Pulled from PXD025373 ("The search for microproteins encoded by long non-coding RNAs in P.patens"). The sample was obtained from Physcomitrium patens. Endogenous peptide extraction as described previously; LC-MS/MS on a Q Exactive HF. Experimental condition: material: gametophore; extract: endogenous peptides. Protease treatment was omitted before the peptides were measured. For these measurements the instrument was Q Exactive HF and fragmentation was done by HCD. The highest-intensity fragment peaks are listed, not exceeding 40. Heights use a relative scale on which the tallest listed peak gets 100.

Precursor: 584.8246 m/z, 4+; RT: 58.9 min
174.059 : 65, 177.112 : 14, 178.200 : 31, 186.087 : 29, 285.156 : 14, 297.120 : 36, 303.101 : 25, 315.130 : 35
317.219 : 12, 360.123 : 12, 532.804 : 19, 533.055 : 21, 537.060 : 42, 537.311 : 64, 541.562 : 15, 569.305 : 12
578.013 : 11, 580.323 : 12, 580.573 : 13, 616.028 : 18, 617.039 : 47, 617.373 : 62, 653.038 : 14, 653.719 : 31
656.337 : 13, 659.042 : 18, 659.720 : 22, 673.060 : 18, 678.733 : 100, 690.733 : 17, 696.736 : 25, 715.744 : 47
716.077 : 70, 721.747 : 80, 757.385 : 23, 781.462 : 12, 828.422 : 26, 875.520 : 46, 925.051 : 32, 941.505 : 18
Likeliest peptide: [Acetyl]-MEGQVGAGKRILILATSHDKLG - confident, 99%
Formula: C101H174N30O31S | Calculated monoisotopic mass: 2335.2682 Da | Error: +0.5 ppm | Matched intensity: 61% | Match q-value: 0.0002 | Protein's organism: Physcomitrium patens | Neutral mass: 2335.269 Da
Marked peaks: 678.733 is y20(3+), 721.747 is y21(3+), 174.059 is b1, 617.373 is y18(3+) 13C, 617.039 is y18(3+), 875.520 is y17(2+), 297.120 is int EGQ-H2O, 315.130 is int EGQ, 925.051 is y18(2+), 186.087 is int GQ, 828.422 is y8, 303.101 is b2, 757.385 is y7, 659.720 is y19(3+), 941.505 is y9, 541.562 is y21(4+), 285.156 is y5(2+), 580.573 is parent-NH3(4+), 656.337 is y6, 580.323 is parent-H2O(4+), 317.219 is y3, 569.305 is y5, 360.123 is b3